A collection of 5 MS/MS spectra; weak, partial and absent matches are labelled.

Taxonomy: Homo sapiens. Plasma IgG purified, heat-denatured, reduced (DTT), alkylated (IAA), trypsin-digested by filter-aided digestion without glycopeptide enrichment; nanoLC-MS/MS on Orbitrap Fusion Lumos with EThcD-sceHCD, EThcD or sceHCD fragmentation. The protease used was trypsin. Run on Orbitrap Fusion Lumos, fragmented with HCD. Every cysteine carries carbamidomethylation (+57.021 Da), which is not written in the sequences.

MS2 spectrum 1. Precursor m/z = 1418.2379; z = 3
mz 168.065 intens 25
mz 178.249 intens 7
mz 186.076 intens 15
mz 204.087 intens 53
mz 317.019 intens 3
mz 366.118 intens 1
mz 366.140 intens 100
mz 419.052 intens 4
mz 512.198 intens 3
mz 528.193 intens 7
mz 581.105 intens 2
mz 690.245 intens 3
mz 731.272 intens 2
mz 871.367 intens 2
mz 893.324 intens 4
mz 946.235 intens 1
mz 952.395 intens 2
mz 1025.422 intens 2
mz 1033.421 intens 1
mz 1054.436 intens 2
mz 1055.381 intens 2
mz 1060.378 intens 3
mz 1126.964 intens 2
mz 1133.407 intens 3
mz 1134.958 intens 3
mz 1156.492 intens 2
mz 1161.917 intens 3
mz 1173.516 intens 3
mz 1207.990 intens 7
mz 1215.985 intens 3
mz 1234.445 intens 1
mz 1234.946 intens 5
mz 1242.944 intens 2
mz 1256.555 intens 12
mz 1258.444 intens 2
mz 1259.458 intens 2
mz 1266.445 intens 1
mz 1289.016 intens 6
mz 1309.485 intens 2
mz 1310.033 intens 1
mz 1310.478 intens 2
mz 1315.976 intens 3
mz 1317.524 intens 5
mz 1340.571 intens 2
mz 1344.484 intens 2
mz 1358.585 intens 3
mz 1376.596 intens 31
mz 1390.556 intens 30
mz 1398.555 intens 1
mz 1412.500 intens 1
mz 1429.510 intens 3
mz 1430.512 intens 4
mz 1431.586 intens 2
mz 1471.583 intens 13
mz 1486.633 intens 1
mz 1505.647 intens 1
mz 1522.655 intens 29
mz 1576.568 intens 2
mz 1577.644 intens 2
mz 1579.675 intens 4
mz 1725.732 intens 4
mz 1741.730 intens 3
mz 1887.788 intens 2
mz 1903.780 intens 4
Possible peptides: unidentified

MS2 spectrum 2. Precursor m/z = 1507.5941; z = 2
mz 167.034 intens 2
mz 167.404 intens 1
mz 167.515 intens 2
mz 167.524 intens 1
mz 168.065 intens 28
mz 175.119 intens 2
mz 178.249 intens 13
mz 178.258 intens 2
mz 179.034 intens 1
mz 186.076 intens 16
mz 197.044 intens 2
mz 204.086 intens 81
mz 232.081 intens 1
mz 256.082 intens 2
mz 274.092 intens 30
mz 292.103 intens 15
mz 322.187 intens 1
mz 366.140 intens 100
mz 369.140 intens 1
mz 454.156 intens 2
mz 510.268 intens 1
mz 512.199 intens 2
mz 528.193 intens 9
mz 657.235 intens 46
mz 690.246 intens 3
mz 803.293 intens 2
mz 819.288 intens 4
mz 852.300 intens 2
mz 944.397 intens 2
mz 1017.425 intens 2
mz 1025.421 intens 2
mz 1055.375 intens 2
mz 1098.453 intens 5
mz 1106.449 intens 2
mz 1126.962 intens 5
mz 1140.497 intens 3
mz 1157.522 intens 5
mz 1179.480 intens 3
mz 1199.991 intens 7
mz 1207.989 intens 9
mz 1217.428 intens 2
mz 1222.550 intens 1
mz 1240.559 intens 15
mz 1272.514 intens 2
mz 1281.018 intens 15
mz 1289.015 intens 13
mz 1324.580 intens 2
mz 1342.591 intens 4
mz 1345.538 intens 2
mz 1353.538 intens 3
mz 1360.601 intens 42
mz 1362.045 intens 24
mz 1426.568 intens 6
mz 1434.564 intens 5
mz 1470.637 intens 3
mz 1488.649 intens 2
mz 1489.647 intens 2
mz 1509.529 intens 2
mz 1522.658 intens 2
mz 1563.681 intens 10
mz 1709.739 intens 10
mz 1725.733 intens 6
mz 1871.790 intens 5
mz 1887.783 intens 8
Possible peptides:
1. EEQFN[+1856.6556]STFR, good
Interpreted peaks: 168.065: ox HexNAc-2H2O, 175.119: y1, 186.076: ox HexNAc-H2O, 204.086: ox HexNAc, 274.092: ox NeuAc-H2O, 292.103: ox NeuAc, 322.187: y2, 366.140: ox HexHexNAc, 369.140: b3-H2O, 510.268: y4, 512.199: ox HexHexNAcFuc, 528.193: ox Hex2HexNAc, 657.235: ox HexHexNAcNeuAc, 944.397: Y4^2, 1025.421: Y5^2, 1157.522: Y0, 1360.601: Y1, 1563.681: Y2, 1709.739: Y2+Fuc, 1725.733: Y3, 1887.783: Y4

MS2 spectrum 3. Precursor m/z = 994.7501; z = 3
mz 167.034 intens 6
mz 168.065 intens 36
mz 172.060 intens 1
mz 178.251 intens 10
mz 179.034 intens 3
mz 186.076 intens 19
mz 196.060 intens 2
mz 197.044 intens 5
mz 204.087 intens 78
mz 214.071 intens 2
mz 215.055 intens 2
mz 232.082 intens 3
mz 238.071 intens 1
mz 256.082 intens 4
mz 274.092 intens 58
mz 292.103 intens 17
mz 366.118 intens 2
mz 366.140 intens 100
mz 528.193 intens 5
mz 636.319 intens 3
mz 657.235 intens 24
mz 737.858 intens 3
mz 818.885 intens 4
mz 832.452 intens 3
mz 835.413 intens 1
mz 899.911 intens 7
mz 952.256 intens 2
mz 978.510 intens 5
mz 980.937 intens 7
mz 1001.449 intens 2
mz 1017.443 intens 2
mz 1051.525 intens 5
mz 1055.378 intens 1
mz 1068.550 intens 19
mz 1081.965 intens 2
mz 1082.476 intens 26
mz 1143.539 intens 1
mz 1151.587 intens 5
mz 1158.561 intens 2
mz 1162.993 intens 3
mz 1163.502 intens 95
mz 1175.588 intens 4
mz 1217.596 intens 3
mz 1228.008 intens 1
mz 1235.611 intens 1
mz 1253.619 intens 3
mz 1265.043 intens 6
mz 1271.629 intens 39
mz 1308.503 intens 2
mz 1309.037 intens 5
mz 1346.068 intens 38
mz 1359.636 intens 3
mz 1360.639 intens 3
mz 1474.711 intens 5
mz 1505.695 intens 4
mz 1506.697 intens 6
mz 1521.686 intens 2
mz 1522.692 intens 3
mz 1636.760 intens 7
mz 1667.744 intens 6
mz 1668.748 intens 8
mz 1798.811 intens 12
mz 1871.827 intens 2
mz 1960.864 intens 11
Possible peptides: none found

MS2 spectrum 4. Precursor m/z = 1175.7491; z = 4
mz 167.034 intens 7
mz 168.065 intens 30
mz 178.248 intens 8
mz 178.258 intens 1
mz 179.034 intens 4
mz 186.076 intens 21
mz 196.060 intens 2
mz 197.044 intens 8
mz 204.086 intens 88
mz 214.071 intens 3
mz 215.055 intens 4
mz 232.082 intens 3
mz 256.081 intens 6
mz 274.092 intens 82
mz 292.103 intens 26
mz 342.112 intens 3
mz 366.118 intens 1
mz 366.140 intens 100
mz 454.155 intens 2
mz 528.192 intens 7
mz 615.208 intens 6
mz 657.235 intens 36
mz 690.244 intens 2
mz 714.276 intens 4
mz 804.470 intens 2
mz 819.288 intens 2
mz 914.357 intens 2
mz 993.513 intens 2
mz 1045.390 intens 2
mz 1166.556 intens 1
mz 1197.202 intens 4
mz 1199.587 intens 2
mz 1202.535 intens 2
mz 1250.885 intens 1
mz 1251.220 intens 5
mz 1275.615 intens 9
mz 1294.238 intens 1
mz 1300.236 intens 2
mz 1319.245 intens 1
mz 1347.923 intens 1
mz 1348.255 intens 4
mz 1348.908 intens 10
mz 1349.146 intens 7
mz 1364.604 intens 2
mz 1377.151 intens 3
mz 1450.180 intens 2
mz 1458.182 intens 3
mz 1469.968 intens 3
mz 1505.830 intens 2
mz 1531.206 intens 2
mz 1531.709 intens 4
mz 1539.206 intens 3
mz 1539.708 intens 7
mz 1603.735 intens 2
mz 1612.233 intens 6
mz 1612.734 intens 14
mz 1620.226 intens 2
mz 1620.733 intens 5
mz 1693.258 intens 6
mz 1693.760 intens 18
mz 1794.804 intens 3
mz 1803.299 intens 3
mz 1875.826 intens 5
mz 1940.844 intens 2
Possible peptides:
1. LAGKPTHVNVSVVMAEVDGTCY, glycosylated (about 2353 Da of glycan, composition uncertain), good
Interpreted peaks: 168.065: ox HexNAc-2H2O, 186.076: ox HexNAc-H2O, 204.086: ox HexNAc, 342.112: y2, 366.140: ox HexHexNAc, 528.192: ox Hex2HexNAc, 615.208: y5, 714.276: y6, 804.470: b8, 914.357: y8, 1045.390: y9, 1275.615: Y1^2, 1377.151: Y2^2, 1458.182: Y3^2, 1539.206: Y4^2, 1539.708: Y4^2 M+1, 1620.226: Y5^2, 1620.733: Y5^2 M+1

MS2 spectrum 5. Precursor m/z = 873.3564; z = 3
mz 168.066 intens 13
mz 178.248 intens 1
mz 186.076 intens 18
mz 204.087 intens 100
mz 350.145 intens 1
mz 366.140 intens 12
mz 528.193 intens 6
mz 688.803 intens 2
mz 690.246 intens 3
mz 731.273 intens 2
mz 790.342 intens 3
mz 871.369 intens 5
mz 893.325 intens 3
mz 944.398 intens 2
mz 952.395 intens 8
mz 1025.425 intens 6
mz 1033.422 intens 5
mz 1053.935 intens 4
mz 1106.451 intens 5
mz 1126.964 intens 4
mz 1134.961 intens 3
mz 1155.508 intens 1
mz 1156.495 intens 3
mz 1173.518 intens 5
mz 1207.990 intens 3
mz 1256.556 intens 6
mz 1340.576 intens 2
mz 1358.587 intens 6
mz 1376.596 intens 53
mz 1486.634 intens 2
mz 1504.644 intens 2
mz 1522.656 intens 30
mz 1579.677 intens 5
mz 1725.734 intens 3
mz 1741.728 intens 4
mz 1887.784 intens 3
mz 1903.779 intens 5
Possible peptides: unassigned